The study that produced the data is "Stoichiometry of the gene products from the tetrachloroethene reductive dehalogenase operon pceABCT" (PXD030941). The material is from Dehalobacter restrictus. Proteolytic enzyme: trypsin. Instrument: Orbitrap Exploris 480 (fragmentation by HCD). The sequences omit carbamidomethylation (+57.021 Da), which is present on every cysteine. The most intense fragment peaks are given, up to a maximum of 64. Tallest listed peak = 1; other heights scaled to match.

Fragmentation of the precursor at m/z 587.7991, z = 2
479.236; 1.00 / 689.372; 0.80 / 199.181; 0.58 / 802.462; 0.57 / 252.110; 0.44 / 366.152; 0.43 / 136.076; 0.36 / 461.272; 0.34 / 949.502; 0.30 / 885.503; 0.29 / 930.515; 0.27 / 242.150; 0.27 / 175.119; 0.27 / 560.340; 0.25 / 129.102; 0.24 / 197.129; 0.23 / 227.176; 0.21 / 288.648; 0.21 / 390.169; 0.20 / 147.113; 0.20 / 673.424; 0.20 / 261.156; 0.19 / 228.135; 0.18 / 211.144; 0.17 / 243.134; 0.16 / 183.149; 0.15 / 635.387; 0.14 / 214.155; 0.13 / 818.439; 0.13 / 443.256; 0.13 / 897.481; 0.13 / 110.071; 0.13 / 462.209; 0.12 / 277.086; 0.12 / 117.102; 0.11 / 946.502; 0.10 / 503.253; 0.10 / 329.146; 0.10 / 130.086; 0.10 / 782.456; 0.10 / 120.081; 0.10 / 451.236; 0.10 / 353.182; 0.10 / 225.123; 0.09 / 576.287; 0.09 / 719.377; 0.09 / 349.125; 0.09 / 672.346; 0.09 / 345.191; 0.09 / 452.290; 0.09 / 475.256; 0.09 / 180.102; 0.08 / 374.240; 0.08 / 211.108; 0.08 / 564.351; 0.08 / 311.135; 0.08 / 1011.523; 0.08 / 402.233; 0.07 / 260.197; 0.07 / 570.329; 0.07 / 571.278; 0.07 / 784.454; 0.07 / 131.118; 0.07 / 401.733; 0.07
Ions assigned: {"imm. Y": 136.076, "y1": 175.119, "y5": 635.387, "y7": 897.481, "y6": 782.456, "imm. F": 120.081, "y4": 564.351, "y8": 1011.523}
Proposed sequence: YNDFAILYR
Assignment confidence: fairly high, 90%
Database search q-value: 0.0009
Protein match: ATP-dependent DNA helicase (pcrA, A0A857DKK3)
Taxon: Dehalobacter restrictus
Probably co-isolated: LLM[+15.9949]ELVSLNK (2+), giving y1 147.113, b2 227.176, y2 261.156, y3 374.240, y4 461.272, b4 503.253, y5 560.340, y6 673.424, y7 802.462, y8 949.502